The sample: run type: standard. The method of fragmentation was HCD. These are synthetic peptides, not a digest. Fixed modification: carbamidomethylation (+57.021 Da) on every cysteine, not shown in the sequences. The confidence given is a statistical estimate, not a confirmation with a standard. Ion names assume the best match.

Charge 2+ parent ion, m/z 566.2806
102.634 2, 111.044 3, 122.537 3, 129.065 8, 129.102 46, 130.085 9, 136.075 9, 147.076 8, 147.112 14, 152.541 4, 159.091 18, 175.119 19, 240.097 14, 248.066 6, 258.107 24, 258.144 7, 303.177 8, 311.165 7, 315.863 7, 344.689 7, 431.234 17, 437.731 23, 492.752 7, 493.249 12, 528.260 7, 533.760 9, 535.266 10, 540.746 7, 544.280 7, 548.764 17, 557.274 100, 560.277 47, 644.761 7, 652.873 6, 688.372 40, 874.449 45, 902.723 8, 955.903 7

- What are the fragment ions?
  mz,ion
175.12,y1
303.18,y2
431.23,y3
560.28,y4
688.37,y5
344.69,y5^2
874.45,y6
437.73,y6^2
258.11,b2
492.75,y7-H2O^2
493.25,y7-NH3^2
240.10,b2-H2O
557.27,precursor-H2O^2
258.14,internal-KE
159.09,immonium W

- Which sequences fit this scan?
  EQWKEQQR (very high)

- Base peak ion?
  m/z 557.274 is precursor-H2O^2: the whole peptide after loss of water.

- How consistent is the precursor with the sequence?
  The theoretical m/z is 566.2807, which gives an error of -0.2 ppm.